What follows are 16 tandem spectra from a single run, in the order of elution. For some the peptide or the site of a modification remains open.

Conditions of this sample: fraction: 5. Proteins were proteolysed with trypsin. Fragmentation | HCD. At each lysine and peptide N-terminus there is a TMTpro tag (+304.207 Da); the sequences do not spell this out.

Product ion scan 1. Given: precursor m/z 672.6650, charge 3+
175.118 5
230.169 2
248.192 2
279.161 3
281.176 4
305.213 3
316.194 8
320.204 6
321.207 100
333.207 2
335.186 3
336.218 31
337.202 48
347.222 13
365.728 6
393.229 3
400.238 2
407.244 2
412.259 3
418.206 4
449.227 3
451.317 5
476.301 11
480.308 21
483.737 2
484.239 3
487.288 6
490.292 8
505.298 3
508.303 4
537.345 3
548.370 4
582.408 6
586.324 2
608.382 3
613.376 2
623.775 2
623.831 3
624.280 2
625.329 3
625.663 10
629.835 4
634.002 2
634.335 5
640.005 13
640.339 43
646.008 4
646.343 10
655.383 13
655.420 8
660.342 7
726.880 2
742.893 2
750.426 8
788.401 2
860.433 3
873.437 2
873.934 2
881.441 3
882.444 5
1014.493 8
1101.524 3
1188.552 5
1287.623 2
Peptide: RTS[Phospho]VSSPEQPQPYR, probability 65%; RT[Phospho]SVSSPEQPQPYR, probability 25%
Positional isomers that this scan does not fully resolve.
Matched peaks (first sequence):
175.118	y1 +R
660.342	y5
788.401	y6 +Q
1014.493	y8 +PE
1101.524	y9 +S
1188.552	y10 +S
1287.623	y11 +V
418.206	y3-NH3
316.194	b3-H3PO4^2
365.728	b4-H3PO4^2
449.227	b5-H2O^2
629.835	b9-H3PO4^2
640.005	precursor-H3PO4^3
305.213	intact tag

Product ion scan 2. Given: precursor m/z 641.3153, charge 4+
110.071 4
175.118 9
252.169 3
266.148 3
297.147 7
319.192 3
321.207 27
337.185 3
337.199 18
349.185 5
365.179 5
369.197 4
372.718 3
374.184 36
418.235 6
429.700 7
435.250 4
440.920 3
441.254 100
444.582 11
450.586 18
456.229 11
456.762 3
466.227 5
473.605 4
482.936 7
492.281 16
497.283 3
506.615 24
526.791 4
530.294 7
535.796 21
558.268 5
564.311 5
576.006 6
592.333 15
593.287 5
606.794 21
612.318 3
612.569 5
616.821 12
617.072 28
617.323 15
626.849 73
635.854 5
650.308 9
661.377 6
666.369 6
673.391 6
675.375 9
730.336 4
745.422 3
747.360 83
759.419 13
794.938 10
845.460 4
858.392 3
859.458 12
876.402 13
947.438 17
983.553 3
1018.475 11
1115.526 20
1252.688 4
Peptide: RPDAPAASLS[Phospho]PPAAEPGHSGHR, probability 95%
Modified residues: phosphorylation on S10
Cleavages seen: 17 of 21
Order not fixed by the main ion series: R1-D3, P5-A6, G20-H21
Matched peaks:
175.118	y1 +R
369.197	y3 +GH
456.229	y4 +S
593.287	y5 +H
297.147	y5^2
650.308	y6 +G
747.360	y7 +P
374.184	y7^2
876.402	y8 +E
947.438	y9 +A
1018.475	y10 +A
1115.526	y11 +P
558.268	y11^2
606.794	y12^2 +P
673.391	b3 +RPD
337.199	b3^2
372.718	b4^2 +A
456.762	b6^2 +PA
983.553	b7 +A
492.281	b7^2
535.796	b8^2 +S
592.333	b9^2 +L
730.336	y7-NH3
365.179	y7-H2O^2
858.392	y8-H2O
429.700	y8-H2O^2
526.791	b8-H2O^2
1252.688	b10-H3PO4
626.849	b10-H3PO4^2
675.375	b11-H3PO4^2
759.419	b13-H3PO4^2
794.938	b14-H3PO4^2
859.458	b15-H3PO4^2
616.821	precursor-H3PO4^4
266.148	int(PPA)
337.185	int(PPAA)
466.227	int(PPAAE)
110.071	imm H
617.072	precursor-H3PO4^4 iso1
617.323	precursor-H3PO4^4 iso2

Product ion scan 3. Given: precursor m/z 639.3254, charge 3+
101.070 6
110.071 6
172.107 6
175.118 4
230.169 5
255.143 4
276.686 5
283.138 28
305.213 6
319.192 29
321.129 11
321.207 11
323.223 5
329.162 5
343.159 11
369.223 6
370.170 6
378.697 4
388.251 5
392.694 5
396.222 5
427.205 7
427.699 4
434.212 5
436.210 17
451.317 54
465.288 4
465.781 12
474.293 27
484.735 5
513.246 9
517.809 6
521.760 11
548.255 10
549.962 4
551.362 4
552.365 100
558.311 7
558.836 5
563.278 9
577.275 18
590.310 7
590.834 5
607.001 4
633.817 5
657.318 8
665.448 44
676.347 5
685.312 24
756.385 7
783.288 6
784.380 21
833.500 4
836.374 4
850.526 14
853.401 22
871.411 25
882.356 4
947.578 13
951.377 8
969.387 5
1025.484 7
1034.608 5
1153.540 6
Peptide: no reliable match

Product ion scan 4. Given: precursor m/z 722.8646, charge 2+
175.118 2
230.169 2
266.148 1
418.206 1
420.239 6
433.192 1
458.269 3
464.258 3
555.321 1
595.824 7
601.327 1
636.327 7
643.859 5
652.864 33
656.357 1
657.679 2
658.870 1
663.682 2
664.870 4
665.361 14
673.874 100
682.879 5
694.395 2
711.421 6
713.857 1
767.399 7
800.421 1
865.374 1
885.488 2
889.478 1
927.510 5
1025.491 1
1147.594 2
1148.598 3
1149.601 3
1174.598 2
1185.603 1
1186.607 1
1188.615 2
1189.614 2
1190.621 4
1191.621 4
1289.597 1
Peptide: DFS[Phospho]PRPVSR, probability 95%
Modified residues: phosphorylation on S3
Cleavages seen: 4 of 8
Order not fixed by the main ion series: F2-S3, P4-R5, P6-S8
Matched peaks:
175.118	y1 +R
458.269	y4 +PVS
711.421	y6 +PR
1025.491	y8 +FS[Phospho]
420.239	b1 +D
694.395	y6-NH3
927.510	y8-H3PO4
464.258	y8-H3PO4^2
636.327	b3-H3PO4
889.478	b5-H3PO4
673.874	precursor-H3PO4^2
713.857	precursor-H2O^2

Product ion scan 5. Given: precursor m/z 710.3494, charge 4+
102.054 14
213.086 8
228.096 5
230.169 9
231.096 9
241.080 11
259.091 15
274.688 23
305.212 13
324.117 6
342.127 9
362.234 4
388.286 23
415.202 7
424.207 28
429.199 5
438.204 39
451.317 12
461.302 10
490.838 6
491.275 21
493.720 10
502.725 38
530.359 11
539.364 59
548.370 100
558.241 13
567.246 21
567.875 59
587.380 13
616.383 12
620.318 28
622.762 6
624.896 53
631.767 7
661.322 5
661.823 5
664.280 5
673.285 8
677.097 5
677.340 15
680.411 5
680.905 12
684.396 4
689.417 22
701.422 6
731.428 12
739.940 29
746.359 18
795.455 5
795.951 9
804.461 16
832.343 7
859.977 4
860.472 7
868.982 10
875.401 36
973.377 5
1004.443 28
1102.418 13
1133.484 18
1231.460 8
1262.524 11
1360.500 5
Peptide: GEEGS[Phospho]EEEETENGPKPK, probability 99%
Modified residues: phosphorylation on S5
Cleavages seen: 15 of 16
Order not fixed by the main ion series: S5-E6
Matched peaks:
451.317	y1 +K
548.370	y2 +P
274.688	y2^2
490.838	y3^2 +K
539.364	y4^2 +P
567.875	y5^2 +G
624.896	y6^2 +N
689.417	y7^2 +E
739.940	y8^2 +T
804.461	y9^2 +E
868.982	y10^2 +E
362.234	b1 +G
491.275	b2 +E
620.318	b3 +E
677.340	b4 +G
973.377	b6 +S[Phospho]E
1102.418	b7 +E
1231.460	b8 +E
1360.500	b9 +E
530.359	y2-H2O
616.383	y6-NH3^2
680.411	y7-H2O^2
680.905	y7-NH3^2
731.428	y8-NH3^2
795.455	y9-H2O^2
795.951	y9-NH3^2
859.977	y10-H2O^2
860.472	y10-NH3^2
746.359	b5-H3PO4
875.401	b6-H3PO4
1004.443	b7-H3PO4
1133.484	b8-H3PO4
1262.524	b9-H3PO4
213.086	int(ET-H2O)
231.096	int(ET)
241.080	int(EE-H2O)
259.091	int(EE)
587.380	int(GPK)
701.422	int(NGPK)
102.054	imm E
305.212	intact tag

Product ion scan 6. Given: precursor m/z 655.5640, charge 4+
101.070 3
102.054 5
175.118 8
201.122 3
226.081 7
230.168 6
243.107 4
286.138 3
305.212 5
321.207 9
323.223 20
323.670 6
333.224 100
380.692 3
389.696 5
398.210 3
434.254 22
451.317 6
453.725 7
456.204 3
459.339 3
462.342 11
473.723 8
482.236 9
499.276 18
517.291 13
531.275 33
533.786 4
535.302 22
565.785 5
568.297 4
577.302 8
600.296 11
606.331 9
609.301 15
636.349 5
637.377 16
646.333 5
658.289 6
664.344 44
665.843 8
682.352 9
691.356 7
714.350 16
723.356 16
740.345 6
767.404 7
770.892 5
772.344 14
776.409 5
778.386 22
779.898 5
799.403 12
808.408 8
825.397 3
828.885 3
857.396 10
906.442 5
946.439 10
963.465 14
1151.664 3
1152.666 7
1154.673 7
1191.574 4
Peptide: no peptide assigned

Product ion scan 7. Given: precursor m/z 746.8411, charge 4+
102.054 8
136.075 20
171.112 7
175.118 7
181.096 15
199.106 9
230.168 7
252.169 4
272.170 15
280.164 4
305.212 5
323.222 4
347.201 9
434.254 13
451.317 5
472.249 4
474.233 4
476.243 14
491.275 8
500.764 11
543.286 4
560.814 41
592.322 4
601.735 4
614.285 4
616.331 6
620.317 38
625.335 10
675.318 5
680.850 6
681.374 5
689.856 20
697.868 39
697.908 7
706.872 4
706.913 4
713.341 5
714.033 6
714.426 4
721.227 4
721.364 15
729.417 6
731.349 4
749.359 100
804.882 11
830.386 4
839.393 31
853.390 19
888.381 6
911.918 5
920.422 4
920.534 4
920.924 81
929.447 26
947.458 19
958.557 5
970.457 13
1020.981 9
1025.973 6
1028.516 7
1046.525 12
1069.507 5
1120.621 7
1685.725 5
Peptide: EGEEPTVYS[Phospho]DDEEPKDETAR, probability 99%
Modified residues: phosphorylation on S9
Cleavages seen: 14 of 19
Order not fixed by the main ion series: P5-T6, P14-D16, T18-A19
Matched peaks:
175.118	y1 +R
347.201	y3 +TA
476.243	y4 +E
1120.621	y7 +PKD
560.814	y7^2
625.335	y8^2 +E
689.856	y9^2 +E
804.882	y11^2 +DD
888.381	y12^2 +S[Phospho]
434.254	b1 +E
491.275	b2 +G
620.317	b3 +E
749.359	b4 +E
947.458	b6 +PT
1046.525	b7 +V
616.331	y8-H2O^2
680.850	y9-H2O^2
839.393	y12-H3PO4^2
920.924	y13-H3PO4^2
970.457	y14-H3PO4^2
1020.981	y15-H3PO4^2
1069.507	y16-H3PO4^2
731.349	b4-H2O
929.447	b6-H2O
1028.516	b7-H2O
592.322	a3
721.364	a4
171.112	int(PT-CO)
181.096	int(PT-H2O)
199.106	int(PT)
102.054	imm E
136.075	imm Y
305.212	intact tag

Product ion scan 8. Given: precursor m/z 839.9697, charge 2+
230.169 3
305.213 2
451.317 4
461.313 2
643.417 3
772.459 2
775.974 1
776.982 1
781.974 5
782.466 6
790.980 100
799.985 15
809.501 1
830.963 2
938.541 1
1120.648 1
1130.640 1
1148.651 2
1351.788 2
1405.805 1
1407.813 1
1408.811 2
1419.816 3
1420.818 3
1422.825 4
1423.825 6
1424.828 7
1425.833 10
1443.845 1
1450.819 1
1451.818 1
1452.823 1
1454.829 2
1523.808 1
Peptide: RLS[Phospho]ESSALK, probability 70%; something else, probability 30%
Matched peaks:
451.317	y1 +K
809.501	y5
938.541	y6 +E
461.313	b1 +R
1120.648	y8-H3PO4
643.417	b3-H3PO4
772.459	b4-H3PO4
1130.640	b8-H3PO4
790.980	precursor-H3PO4^2
830.963	precursor-H2O^2
305.213	intact tag

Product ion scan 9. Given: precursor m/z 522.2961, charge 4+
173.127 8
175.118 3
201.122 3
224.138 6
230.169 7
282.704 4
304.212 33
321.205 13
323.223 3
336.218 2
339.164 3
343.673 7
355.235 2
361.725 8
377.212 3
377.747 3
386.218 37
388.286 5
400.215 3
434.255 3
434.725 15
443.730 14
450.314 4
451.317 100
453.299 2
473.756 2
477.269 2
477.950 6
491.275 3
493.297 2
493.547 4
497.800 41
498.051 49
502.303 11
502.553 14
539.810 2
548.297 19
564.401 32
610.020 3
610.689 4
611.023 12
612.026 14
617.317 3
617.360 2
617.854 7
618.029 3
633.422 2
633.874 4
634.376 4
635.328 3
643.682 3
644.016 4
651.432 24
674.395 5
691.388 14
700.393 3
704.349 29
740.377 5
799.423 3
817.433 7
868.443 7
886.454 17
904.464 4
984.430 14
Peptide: RPT[Phospho]LGVQLDDKR, probability 95%
Modified residues: phosphorylation on T3
Cleavages seen: 6 of 11
Order not fixed by the main ion series: R1-T3, G5-V6, Q7-D9
Matched peaks:
175.118	y1 +R
304.212	y2^2 +K
361.725	y3^2 +D
539.810	y6^2 +QLD
617.854	y8^2 +GV
674.395	y9^2 +L
740.377	b10^2
321.205	b3-H3PO4^2
377.747	b4-H3PO4^2
633.874	b9-H3PO4^2
691.388	b10-H3PO4^2
497.800	precursor-H3PO4^4
498.051	precursor-H3PO4^4 iso1
634.376	b9-H3PO4^2 iso1

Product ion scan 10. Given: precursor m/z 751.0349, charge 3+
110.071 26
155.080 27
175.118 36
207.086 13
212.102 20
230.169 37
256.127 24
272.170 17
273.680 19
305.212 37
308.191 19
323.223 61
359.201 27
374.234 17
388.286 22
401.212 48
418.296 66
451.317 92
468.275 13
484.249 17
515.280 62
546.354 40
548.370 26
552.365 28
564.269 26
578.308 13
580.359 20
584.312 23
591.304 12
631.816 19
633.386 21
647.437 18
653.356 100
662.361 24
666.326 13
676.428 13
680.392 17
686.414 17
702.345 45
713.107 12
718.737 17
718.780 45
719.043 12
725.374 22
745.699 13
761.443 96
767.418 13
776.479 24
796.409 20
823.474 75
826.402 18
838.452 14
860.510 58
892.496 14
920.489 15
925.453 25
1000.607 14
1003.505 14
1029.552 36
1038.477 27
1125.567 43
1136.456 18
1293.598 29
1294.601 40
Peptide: LQSQVPGTPDAGVDT[Phospho]PER, probability 98%
Modified residues: phosphorylation on T15
Cleavages seen: 8 of 17
Order not fixed by the main ion series: P6-T8, P9-T15, P16-E17
Matched peaks:
175.118	y1 +R
401.212	y3 +PE
1136.456	y10
418.296	b1 +L
546.354	b2 +Q
633.386	b3 +S
761.443	b4 +Q
860.510	b5 +V
484.249	y4-H3PO4
826.402	y8-H3PO4
1038.477	y10-H3PO4
1293.598	y13-H3PO4
256.127	int(PGT)
305.212	intact tag
1294.601	y13-H3PO4 iso1

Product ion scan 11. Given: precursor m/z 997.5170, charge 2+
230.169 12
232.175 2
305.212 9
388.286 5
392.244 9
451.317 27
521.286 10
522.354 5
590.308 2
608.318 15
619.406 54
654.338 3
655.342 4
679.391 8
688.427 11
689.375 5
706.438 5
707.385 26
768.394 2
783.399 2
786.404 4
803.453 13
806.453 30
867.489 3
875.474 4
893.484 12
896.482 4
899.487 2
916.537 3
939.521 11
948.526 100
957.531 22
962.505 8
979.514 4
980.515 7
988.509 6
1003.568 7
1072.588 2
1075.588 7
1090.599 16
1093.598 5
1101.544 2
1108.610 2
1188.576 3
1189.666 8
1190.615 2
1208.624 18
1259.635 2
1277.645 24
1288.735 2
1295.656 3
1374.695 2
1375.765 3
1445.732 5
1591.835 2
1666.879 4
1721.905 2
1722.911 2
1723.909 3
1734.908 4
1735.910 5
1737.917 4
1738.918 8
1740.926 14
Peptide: SESVVSSLDS[Phospho]PAK, probability 99%
Modified residues: phosphorylation on S10
Cleavages seen: 12 of 12
Order not fixed by the main ion series: none
Matched peaks:
451.317	y1 +K
522.354	y2 +A
619.406	y3 +P
786.404	y4 +S[Phospho]
1101.544	y7 +SLD
1188.576	y8 +S
392.244	b1 +S
521.286	b2 +E
608.318	b3 +S
707.385	b4 +V
806.453	b5 +V
893.484	b6 +S
980.515	b7 +S
1093.598	b8 +L
1208.624	b9 +D
688.427	y4-H3PO4
768.394	y4-H2O
803.453	y5-H3PO4
916.537	y6-H3PO4
1003.568	y7-H3PO4
1090.599	y8-H3PO4
1189.666	y9-H3PO4
1288.735	y10-H3PO4
1375.765	y11-H3PO4
590.308	b3-H2O
689.375	b4-H2O
875.474	b6-H2O
962.505	b7-H2O
1075.588	b8-H2O
1190.615	b9-H2O
1277.645	b10-H3PO4
1374.695	b11-H3PO4
1445.732	b12-H3PO4
679.391	a4
948.526	precursor-H3PO4^2
988.509	precursor-H2O^2
305.212	intact tag

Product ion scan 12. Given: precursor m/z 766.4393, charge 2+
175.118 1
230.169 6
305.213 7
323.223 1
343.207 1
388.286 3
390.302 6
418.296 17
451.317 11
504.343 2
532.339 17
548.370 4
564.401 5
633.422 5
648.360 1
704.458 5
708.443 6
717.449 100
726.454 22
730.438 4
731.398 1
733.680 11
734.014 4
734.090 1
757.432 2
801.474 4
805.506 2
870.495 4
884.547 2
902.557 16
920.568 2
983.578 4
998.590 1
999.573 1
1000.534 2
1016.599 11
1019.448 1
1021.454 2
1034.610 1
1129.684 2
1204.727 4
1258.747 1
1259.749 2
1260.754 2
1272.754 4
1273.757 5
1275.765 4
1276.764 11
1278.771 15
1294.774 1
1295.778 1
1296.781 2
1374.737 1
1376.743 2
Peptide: INPTAS[Phospho]LK, probability 99%
Modified residues: phosphorylation on S6
Cleavages seen: 6 of 7
Order not fixed by the main ion series: P3-T4
Matched peaks:
451.317	y1 +K
564.401	y2 +L
731.398	y3 +S[Phospho]
1000.534	y6 +PTA
418.296	b1 +I
532.339	b2 +N
730.438	b4 +PT
801.474	b5 +A
633.422	y3-H3PO4
704.458	y4-H3PO4
805.506	y5-H3PO4
902.557	y6-H3PO4
1016.599	y7-H3PO4
870.495	b6-H3PO4
983.578	b7-H3PO4
390.302	a1
504.343	a2
717.449	precursor-H3PO4^2
757.432	precursor-H2O^2
305.213	intact tag

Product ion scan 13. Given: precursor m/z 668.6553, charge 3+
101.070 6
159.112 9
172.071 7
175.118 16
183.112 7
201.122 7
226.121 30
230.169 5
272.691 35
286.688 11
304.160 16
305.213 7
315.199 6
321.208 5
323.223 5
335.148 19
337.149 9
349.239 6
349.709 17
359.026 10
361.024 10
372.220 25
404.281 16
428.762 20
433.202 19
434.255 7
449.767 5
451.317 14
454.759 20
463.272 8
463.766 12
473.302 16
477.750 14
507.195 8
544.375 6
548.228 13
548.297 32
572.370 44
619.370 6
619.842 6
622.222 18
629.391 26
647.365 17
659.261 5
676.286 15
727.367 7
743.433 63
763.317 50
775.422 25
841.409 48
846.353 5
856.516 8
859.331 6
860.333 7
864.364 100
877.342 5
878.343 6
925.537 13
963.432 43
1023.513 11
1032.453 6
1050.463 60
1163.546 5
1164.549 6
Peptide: VS[Phospho]VGNLSVTSQDEER, probability 99%
Modified residues: phosphorylation on S2
Cleavages seen: 12 of 14
Order not fixed by the main ion series: S2-G4
Matched peaks:
175.118	y1 +R
304.160	y2 +E
433.202	y3 +E
548.228	y4 +D
676.286	y5 +Q
763.317	y6 +S
864.364	y7 +T
963.432	y8 +V
1050.463	y9 +S
1163.546	y10 +L
404.281	b1 +V
727.367	b4 +S[Phospho]VG
841.409	b5 +N
659.261	y5-NH3
846.353	y7-H2O
1032.453	y9-H2O
473.302	b2-H3PO4
572.370	b3-H3PO4
629.391	b4-H3PO4
743.433	b5-H3PO4
856.516	b6-H3PO4
1023.513	b7-H2O
172.071	int(GN)
183.112	int(LS-H2O)
201.122	int(LS)
101.070	imm Q
305.213	intact tag
1164.549	y10 iso1

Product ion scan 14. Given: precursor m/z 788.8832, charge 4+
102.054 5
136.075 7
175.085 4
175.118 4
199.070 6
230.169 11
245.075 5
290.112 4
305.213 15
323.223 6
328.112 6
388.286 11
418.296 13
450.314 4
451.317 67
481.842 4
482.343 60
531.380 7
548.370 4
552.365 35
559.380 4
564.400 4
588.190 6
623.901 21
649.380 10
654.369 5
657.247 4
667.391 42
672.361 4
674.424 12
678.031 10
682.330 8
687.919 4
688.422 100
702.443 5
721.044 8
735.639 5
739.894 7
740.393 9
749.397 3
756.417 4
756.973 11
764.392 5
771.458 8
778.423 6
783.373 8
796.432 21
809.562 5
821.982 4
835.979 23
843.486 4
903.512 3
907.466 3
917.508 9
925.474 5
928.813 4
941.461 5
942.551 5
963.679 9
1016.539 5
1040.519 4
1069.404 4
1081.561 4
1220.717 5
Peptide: LLKPGEEPS[Phospho]EYT[Phospho]DEEDTK, probability 75%; LLKPGEEPS[Phospho]EY[Phospho]TDEEDTK, probability 20%
Positional isomers that this scan does not fully resolve.
Matched peaks (first sequence):
451.317	y1 +K
552.365	y2 +T
667.391	y3 +D
796.432	y4 +E
925.474	y5 +E
418.296	b1 +L
531.380	b2 +L
963.679	b3 +K
482.343	b3^2
559.380	b5^2 +PG
623.901	b6^2 +E
688.422	b7^2 +E
649.380	y3-H2O
778.423	y4-H2O
907.466	y5-H2O
771.458	b9-H3PO4^2
835.979	b10-H3PO4^2
917.508	b11-H3PO4^2
764.392	precursor-H3PO4^4
245.075	int(DE)
102.054	imm E
136.075	imm Y
305.213	intact tag

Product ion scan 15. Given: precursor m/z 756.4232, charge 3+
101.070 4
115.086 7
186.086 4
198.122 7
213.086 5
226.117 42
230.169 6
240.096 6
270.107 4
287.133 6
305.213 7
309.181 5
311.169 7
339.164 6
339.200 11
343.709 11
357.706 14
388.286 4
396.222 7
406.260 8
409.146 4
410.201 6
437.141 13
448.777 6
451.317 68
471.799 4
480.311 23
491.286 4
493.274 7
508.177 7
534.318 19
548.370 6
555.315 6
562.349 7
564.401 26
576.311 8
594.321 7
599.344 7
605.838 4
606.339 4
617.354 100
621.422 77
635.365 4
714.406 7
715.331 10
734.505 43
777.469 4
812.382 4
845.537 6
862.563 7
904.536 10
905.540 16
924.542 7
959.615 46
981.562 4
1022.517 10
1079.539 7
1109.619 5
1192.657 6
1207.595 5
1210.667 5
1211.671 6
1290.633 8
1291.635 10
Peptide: TQT[Phospho]PPLGQTPQLGLK, probability 99%
Modified residues: phosphorylation on T3
Cleavages seen: 13 of 14
Order not fixed by the main ion series: P5-L6
Matched peaks:
451.317	y1 +K
564.401	y2 +L
621.422	y3 +G
734.505	y4 +L
862.563	y5 +Q
959.615	y6 +P
480.311	y6^2
406.260	b1 +T
534.318	b2 +Q
715.331	b3 +T[Phospho]
812.382	b4 +P
1022.517	b6 +PL
1079.539	b7 +G
1207.595	b8 +Q
845.537	y5-NH3
471.799	y6-NH3^2
617.354	b3-H3PO4
714.406	b4-H3PO4
924.542	b6-H3PO4
981.562	b7-H3PO4
1109.619	b8-H3PO4
1210.667	b9-H3PO4
1290.633	b9-H2O
186.086	int(GQ)
198.122	int(PQ-CO)
226.117	int(PQ)
287.133	int(GQT)
339.200	int(PQL)
396.222	int(PLGQ)
493.274	int(PPLGQ)
594.321	int(PPLGQT)
101.070	imm Q
305.213	intact tag
1211.671	b9-H3PO4 iso1
1291.635	b9-H2O iso1

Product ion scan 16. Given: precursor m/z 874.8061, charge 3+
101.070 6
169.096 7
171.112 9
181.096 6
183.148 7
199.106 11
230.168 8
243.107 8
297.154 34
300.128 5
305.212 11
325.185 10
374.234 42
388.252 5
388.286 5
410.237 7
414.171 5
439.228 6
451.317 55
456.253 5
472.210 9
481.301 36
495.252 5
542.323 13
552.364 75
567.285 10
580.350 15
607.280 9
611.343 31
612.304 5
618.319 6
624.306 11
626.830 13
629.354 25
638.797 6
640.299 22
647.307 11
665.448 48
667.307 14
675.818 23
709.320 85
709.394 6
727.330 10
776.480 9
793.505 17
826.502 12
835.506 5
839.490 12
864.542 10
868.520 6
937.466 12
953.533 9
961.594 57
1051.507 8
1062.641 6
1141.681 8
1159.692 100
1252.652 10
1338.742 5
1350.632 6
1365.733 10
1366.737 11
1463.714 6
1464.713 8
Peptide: S[Phospho]PASPLNNQGIPTPAQLTK, probability 99%
Modified residues: phosphorylation on S1
Cleavages seen: 14 of 18
Order not fixed by the main ion series: P2-A3, P5-L6, N8-G10
Matched peaks:
451.317	y1 +K
552.364	y2 +T
665.448	y3 +L
793.505	y4 +Q
864.542	y5 +A
961.594	y6 +P
481.301	y6^2
1062.641	y7 +T
1159.692	y8 +P
580.350	y8^2
472.210	b1 +S[Phospho]
640.299	b3 +PA
727.330	b4 +S
937.466	b6 +PL
1051.507	b7 +N
1350.632	b10 +NQG
1463.714	b11 +I
776.480	y4-NH3
388.252	y4-H2O^2
1141.681	y8-H2O
542.323	b3-H3PO4
629.354	b4-H3PO4
709.320	b4-H2O
839.490	b6-H3PO4
953.533	b7-H3PO4
1252.652	b10-H3PO4
1365.733	b11-H3PO4
612.304	a3
169.096	int(PA)
171.112	int(GI)
181.096	int(PT-H2O)
199.106	int(PT)
243.107	int(NQ)
297.154	int(PAQ)
300.128	int(NQG)
325.185	int(PLN)
410.237	int(PAQL)
414.171	int(NNQG)
439.228	int(PLNN)
495.252	int(PTPAQ)
567.285	int(PLNNQ)
624.306	int(PLNNQG)
101.070	imm Q
305.212	intact tag
1366.737	b11-H3PO4 iso1
1464.713	b11 iso1